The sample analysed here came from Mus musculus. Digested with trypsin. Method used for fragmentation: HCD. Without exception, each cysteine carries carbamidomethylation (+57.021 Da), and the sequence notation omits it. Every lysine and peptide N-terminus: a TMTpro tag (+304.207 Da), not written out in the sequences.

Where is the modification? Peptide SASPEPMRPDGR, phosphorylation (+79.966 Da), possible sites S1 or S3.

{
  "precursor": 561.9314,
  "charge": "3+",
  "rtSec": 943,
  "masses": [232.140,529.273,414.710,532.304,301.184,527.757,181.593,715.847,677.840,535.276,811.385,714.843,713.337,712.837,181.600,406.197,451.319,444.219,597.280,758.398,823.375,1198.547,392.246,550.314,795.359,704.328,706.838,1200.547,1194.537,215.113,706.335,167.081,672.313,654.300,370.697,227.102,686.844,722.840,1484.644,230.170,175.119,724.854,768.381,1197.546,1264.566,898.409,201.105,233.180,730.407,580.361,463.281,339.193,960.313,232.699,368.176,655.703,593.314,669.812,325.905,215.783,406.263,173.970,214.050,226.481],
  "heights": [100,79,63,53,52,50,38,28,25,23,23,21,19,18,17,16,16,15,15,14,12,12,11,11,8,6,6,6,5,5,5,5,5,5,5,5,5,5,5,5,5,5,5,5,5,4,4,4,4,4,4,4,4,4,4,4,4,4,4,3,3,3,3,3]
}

The modification must be on S3, not on S1, to fit b1 at 392.246 and b2 at 463.281. With the modification at S3, the peptide reads SAS(ph)PEPMRPDGR.

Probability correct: 0.99
Fragment assignments:
175.119 → y1
232.140 → y2
444.219 → y4
414.710 → y7^2
527.757 → y9^2
392.246 → b1
463.281 → b2
215.113 → y2-17
811.385 → y7-17
406.197 → y7-17^2
532.304 → b3-98
758.398 → b5-98
677.840 → b10-98^2
529.273 → precursor-98^3
227.102 → internal PE
597.280 → internal PMRPD
654.300 → internal PMRPDG